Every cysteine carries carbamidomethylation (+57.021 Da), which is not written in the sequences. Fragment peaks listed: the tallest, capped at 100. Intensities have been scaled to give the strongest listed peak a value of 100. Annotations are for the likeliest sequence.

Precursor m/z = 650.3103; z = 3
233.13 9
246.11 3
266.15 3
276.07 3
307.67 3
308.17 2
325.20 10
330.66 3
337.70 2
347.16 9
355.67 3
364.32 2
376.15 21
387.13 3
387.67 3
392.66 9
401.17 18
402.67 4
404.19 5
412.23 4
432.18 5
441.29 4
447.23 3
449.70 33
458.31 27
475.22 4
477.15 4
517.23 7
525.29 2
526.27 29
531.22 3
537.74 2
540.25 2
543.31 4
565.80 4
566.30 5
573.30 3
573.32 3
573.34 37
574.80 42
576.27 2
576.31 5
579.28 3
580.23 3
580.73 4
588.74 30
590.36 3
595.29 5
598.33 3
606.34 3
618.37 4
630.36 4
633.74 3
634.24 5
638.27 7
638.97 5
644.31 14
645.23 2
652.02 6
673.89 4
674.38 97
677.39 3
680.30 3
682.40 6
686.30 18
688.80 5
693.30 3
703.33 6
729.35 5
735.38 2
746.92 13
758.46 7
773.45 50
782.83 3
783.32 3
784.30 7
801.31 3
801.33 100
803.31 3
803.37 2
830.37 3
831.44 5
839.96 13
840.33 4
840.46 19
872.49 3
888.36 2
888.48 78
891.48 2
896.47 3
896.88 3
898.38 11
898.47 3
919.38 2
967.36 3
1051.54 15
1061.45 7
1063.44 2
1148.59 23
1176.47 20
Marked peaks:
458.31,y4
573.34,y5 +D
674.38,y6 +T
337.70,y6++
773.45,y7 +V
888.48,y8 +D
1051.54,y9 +Y
1148.59,y10 +P
574.80,y10++
325.20,b3 +RPA
412.23,b4 +S
526.27,b5 +N
686.30,b6 +C
801.33,b7 +D
401.17,b7++
898.38,b8 +P
449.70,b8++
1061.45,b9 +Y
531.22,b9++
1176.47,b10 +D
588.74,b10++
638.27,b11++ +V
688.80,b12++ +T
441.29,y4-NH3
565.80,y10-H2O++
703.33,y12-H2O++
308.17,b3-NH3
783.32,b7-H2O
784.30,b7-NH3
392.66,b7-NH3++
580.23,b10-NH3++
680.30,b12-NH3++
644.31,parent-H2O+++
276.07,int. CD
376.15,int. DPY
475.22,int. PYDV
576.27,int. PYDVT
645.23,int. PASNCD
566.30,y10-H2O++ 13C
580.73,b10-NH3++ 13C
Best hit: RPASNCDPYDVTDALVR
Match confidence: confident, 99%
Modified residues: only the fixed ones; Formula: C81H129N25O29S; Monoisotopic mass: 1947.9109 Da; Observed mass: 1947.909 Da

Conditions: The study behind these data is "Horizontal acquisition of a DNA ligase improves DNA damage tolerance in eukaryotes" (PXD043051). The sample was sourced from Adineta vaga. Experimental condition: material: whole animal soluble protein extract. Digestion: trypsin. Note that the instrument was timsTOF Pro.